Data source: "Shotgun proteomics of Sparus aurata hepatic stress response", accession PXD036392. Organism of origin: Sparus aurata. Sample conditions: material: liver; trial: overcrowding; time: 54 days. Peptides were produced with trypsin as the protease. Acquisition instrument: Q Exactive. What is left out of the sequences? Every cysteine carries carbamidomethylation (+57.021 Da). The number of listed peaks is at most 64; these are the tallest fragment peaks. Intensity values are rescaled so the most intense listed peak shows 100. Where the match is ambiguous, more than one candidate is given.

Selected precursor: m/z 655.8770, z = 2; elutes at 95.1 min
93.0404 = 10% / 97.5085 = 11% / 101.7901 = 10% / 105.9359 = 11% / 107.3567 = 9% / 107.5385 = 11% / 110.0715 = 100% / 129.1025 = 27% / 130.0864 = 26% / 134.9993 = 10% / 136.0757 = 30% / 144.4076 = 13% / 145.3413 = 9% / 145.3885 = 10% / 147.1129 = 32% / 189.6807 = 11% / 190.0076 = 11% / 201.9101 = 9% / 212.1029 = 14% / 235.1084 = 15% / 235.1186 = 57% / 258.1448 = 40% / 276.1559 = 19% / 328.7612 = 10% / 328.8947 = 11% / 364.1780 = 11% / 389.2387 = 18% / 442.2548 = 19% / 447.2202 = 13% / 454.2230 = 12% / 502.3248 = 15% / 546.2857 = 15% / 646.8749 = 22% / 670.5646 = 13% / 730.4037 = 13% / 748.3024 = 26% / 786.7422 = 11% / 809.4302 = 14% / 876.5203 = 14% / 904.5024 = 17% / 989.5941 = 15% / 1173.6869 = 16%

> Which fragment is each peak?
110.07 -> immonium H; 235.12 -> b2; 258.14 -> y2-H2O; 147.11 -> y1; 129.10 -> y1-H2O; 130.09 -> y1-NH3; 646.87 -> p-H2O++; 276.16 -> y2; 389.24 -> y3; 904.50 -> b8-H2O; 1173.69 -> y10; 989.59 -> y8; 502.32 -> y4; 809.43 -> b7; 876.52 -> y7

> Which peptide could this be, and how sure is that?
HPSLNFILLEK [99%]

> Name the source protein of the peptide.
L-2-hydroxyglutarate dehydrogenase, mitochondrial (L2HGDH, A0A671X3U8), residues 80 to 90.